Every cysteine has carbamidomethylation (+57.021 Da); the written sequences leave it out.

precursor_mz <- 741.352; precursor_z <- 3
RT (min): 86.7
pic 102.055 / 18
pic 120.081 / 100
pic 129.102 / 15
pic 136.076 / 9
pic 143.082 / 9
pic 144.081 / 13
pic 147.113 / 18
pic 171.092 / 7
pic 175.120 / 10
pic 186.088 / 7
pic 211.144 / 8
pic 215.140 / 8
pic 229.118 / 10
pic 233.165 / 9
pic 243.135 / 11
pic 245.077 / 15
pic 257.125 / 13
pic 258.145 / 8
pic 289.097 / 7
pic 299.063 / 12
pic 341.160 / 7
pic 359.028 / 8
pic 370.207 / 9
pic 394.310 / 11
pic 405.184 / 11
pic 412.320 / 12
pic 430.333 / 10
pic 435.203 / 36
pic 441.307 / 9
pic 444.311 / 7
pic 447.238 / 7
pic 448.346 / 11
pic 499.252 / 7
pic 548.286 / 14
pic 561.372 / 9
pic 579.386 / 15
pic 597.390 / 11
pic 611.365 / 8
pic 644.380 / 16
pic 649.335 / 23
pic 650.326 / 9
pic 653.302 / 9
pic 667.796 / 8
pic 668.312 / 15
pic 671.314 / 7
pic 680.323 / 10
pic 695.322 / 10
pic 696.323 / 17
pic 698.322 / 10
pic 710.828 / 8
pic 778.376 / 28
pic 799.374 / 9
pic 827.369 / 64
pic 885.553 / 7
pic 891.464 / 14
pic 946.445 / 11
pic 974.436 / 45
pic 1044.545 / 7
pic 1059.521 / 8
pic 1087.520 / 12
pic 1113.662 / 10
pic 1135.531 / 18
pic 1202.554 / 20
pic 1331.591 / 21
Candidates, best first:
* RYYGGTEFIDELETLCQK, confident
Calculated mass: 2221.0361 Da
Matched intensity: 61%
Cleavages seen: 11 of 17
Source protein: Serine hydroxymethyltransferase, cytosolic (SHMT1, P34896)
Location: 81-98
Measured neutral mass: 2221.034 Da
Order not fixed by the main ion series: R1-T6, C16-Q17
Interpreted peaks: 120.081 immonium F | 827.369 b7 | 974.436 b8 | 435.203 y3 | 778.376 y6 | 649.335 y5 | 1331.591 b11 | 1202.554 b10 | 1135.531 y9 | 147.113 y1 | 102.055 immonium E | 129.102 y1-H2O | 245.077 internal DE | 891.464 y7 | 548.286 y4 | 1087.520 b9 | 405.184 b7-H2O^2 | 243.135 internal EL | 946.445 a8 | 698.322 b6 | 229.118 internal ID | 136.076 immonium Y | 799.374 a7 | 215.140 internal TL | 1059.521 a9 | 258.145 y2-NH3 | 289.097 internal CQ

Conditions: Species sampled: Homo sapiens. Conditions of this sample: material: liver tissue; method: LC-MS/MS, Q Exactive HF. Precursor fragmentation: HCD.